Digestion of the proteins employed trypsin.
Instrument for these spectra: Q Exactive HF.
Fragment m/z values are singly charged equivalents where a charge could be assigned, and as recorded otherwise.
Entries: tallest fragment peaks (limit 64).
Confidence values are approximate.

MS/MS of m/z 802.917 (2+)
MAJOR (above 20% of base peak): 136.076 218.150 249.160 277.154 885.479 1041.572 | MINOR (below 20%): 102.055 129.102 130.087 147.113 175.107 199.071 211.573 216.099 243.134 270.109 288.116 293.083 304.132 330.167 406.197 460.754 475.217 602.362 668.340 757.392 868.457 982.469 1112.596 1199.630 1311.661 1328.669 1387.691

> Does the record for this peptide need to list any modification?
Negative.

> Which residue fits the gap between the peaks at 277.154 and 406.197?
gap=129.043; residue=glutamate (E); residue mass=129.043

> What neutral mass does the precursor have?
The calculation (m/z − 1.00728) × 2 returns 1603.819 Da.

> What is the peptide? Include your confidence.
YLESAGVPADRLDAK
Match probability: 99%
Runners-up: none

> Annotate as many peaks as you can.
- 136.076: imm(Y)
- 885.479: y8
- 249.160: a2
- 277.154: b2
- 218.150: y2
- 1041.572: y10
- 129.102: y1-H2O
- 1199.630: y12
- 1328.669: y13
- 1112.596: y11
- 602.362: y5
- 147.113: y1
- 406.197: b3
- 1387.691: b13
- 270.109: int. ESA-H2O
- 130.087: y1-NH3
- 668.340: int. PADRLD
- 475.217: b4-H2O
- 216.099: int. SAG
- 243.134: int. LE
- 868.457: y8-NH3
- 288.116: int. ESA
- 102.055: imm(E)
- 330.167: int. LES
- 1311.661: y13-NH3

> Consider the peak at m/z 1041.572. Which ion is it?
Peak m/z 1041.572 -> y10: the last 10 residues (GVPADRLDAK), charge 1+.

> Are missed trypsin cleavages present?
Cleavage was missed after R11, for a total of 1.